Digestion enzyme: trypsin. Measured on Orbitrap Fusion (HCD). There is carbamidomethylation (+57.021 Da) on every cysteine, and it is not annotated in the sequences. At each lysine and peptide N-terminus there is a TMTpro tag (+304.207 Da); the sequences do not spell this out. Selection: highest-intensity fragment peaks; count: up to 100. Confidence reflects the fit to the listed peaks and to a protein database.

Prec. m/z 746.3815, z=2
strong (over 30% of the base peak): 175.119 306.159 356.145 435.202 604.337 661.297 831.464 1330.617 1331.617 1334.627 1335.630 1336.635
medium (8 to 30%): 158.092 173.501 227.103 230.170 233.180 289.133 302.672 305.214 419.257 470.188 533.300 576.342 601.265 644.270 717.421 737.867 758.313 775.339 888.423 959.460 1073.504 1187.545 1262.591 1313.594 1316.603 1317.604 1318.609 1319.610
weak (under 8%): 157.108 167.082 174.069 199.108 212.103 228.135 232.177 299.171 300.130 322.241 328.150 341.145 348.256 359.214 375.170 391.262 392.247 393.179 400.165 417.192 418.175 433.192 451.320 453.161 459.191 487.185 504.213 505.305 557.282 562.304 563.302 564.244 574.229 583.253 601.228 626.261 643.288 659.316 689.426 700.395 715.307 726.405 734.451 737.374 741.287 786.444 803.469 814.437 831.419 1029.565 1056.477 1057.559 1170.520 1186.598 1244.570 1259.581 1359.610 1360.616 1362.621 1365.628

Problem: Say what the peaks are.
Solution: 175.119 y1 +R | 306.159 y2 +M | 435.202 y3 +E | 564.244 y4 +E | 661.297 y5 +P | 775.339 y6 +N | 888.423 y7 +L | 959.460 y8 +A | 1073.504 y9 +N | 419.257 b1 +N | 533.300 b2 +N | 604.337 b3 +A | 717.421 b4 +L | 831.464 b5 +N | 1057.559 b7 +PE | 1186.598 b8 +E | 157.108 y1-H2O | 158.092 y1-NH3 | 289.133 y2-NH3 | 417.192 y3-H2O | 418.175 y3-NH3 | 643.288 y5-H2O | 644.270 y5-NH3 | 758.313 y6-NH3 | 1056.477 y9-NH3 | 700.395 b4-NH3 | 814.437 b5-NH3 | 391.262 a1 | 505.305 a2 | 576.342 a3 | 689.426 a4 | 803.469 a5 | 1029.565 a7 | 737.374 precursor-H2O++ | 737.867 precursor-NH3++ | 199.108 int. PE-CO | 212.103 int. NP | 227.103 int. PE | 228.135 int. LN | 299.171 int. NAL | 341.145 int. NPE | 356.145 int. PEE | 470.188 int. NPEE | 487.185 int. PEEM | 305.214 cleaved tag

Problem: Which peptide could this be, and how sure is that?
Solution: NNALNPEEMR (99%)

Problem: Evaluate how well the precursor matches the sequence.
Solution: The theoretical m/z is 746.3809, which gives an error of +0.8 ppm.